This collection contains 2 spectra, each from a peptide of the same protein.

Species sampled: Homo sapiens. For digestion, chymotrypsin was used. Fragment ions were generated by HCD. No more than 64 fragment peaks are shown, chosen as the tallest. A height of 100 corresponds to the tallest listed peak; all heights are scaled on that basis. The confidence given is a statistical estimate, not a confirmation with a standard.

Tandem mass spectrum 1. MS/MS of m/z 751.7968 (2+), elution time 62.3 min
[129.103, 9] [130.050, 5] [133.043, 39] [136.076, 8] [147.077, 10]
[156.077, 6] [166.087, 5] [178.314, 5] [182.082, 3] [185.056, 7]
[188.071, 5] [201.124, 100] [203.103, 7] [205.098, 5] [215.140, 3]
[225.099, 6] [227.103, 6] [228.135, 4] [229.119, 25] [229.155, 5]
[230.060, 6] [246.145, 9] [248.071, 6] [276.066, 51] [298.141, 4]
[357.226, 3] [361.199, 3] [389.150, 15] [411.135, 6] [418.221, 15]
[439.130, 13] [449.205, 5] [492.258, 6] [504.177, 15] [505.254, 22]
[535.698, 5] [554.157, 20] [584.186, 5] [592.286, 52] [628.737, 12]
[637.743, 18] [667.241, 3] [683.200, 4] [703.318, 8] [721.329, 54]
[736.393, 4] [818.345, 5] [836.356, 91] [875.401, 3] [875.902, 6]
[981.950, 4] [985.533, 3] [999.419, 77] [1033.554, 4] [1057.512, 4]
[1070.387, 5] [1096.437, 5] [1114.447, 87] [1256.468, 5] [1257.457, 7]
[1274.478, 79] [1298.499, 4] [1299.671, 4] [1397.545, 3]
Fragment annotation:
y1: 205.098
y2: 361.199
y3: 418.221
y4: 505.254
y5: 592.286
y6: 721.329
y7: 836.356
y8: 999.419
y9: 1114.447
y10: 1274.478
y10^2+: 637.743
b2: 229.119
b3: 389.150
b4: 504.177
b5: 667.241
b11: 1298.499
y6-H2O: 703.318
y7-H2O: 818.345
y9-H2O: 1096.437
y10-H2O: 1256.468
y10-NH3: 1257.457
y10-H2O^2+: 628.737
a2: 201.124
internal C[+57.0215]D-CO: 248.071
internal C[+57.0215]D: 276.066
internal C[+57.0215]DY: 439.130
internal C[+57.0215]DYD: 554.157
immonium C(cam): 133.043
immonium Y: 136.076
Suggested sequence: DIC[+57.0215]DYDESSGRW (prob. 99%)

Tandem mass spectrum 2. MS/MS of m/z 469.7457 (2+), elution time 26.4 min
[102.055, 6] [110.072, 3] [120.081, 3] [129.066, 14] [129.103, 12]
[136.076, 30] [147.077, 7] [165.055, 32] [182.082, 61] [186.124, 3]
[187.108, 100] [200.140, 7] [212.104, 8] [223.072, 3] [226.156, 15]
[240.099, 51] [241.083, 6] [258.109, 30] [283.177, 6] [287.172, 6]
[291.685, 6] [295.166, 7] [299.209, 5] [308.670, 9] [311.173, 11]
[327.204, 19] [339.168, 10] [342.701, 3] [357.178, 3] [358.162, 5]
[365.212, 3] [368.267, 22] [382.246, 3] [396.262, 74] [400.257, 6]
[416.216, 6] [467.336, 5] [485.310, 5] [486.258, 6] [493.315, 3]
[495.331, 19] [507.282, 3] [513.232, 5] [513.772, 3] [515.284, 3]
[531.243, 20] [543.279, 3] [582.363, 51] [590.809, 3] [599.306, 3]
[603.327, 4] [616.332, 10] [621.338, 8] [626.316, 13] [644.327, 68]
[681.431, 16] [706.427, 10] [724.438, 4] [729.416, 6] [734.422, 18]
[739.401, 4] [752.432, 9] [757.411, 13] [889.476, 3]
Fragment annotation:
y1: 182.082
y2: 295.166
b3: 287.172
b4: 416.216
b5: 531.243
b6: 644.327
b7: 757.411
b5-H2O: 513.232
b6-H2O: 626.316
b7-H2O: 739.401
a6: 616.332
a7: 729.416
internal EDI: 358.162
internal KEDI: 486.258
immonium E: 102.055
immonium Y: 136.076
Suggested sequence: TGKEDIIY (prob. 99%)

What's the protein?
Dipeptidyl peptidase 4 (DPP4, P27487).

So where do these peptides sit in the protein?
TGKEDIIY (188-195), DICDYDESSGRW (326-337).

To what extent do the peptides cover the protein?
The protein has 766 residues and they cover 20 of them (3%).